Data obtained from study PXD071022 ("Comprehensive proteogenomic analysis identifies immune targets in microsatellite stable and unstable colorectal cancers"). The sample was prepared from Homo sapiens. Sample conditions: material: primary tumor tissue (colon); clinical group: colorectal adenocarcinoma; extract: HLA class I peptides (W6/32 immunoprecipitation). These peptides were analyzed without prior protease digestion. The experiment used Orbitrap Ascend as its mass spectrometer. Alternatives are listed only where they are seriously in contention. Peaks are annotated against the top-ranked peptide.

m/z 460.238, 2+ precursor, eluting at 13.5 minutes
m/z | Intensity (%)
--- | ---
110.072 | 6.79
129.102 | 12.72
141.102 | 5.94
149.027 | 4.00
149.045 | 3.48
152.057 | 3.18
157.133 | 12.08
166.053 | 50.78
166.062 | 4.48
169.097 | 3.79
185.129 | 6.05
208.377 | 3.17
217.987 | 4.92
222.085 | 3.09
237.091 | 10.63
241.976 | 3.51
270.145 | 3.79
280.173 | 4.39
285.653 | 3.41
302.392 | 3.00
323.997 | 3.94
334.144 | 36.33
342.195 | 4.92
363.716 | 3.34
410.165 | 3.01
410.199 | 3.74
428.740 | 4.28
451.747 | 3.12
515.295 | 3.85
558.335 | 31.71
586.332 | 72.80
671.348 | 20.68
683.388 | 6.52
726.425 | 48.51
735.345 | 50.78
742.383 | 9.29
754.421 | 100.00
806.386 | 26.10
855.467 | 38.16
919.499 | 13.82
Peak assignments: 166.053 (y1 +M[Oxidation]), 237.091 (y2 +A), 334.144 (y3 +P), 735.345 (y7), 806.386 (y8 +A), 185.129 (b2 +LA), 515.295 (b5 +SRS), 586.332 (b6 +A), 683.388 (b7 +P), 342.195 (b7++), 754.421 (b8 +A), 270.145 (y3-CH4SO), 671.348 (y7-CH4SO), 742.383 (y8-CH4SO), 157.133 (a2), 558.335 (a6), 726.425 (a8), 141.102 (internal-AP-CO), 169.097 (internal-AP)
Proposed peptide: LASRSAPAM[Oxidation] [confident, 99%]
Chemical formula: C37H66N12O13S | Calculated mass: 918.4593 Da | Bond coverage: 6 of 8 | Protein match: Palladin (PALLD, Q8WX93) | Species: Homo sapiens